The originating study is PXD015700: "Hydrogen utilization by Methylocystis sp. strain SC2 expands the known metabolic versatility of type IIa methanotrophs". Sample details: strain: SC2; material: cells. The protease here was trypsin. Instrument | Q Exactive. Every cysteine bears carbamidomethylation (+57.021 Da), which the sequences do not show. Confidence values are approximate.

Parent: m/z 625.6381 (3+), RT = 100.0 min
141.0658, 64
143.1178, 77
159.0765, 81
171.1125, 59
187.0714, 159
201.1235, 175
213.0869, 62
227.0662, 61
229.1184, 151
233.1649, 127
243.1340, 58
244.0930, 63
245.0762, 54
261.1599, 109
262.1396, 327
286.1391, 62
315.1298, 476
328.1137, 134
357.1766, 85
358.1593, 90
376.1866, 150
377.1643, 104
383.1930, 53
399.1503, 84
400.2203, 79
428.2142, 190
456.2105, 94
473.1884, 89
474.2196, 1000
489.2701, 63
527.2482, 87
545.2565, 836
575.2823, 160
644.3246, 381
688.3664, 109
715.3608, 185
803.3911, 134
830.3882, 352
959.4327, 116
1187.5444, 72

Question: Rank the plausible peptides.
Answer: ADQIFLDLEDAVAPDDK, 99%

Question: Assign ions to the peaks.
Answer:
ion	m/z
int AV-CO	143.12
a2	159.08
int AV	171.11
b2	187.07
int LD-CO	201.12
int PD	213.09
int ED-H2O	227.07
int LD	229.12
int IF-CO	233.16
int LE	243.13
int DQ	244.09
int ED	245.08
int IF	261.16
y2	262.14
int DAV	286.14
b3	315.13
int PDD	328.11
int DQI	357.18
int DLE	358.16
int FLD	376.19
y3	377.16
int VAPD	383.19
int APDD	399.15
a4	400.22
b4	428.21
y4-H2O	456.21
int DLED	473.19
y4	474.22
int IFLD	489.27
y5-H2O	527.25
y5	545.26
b5	575.28
y6	644.32
b6	688.37
y7	715.36
b7	803.39
y8	830.39
y9	959.43
y11	1187.54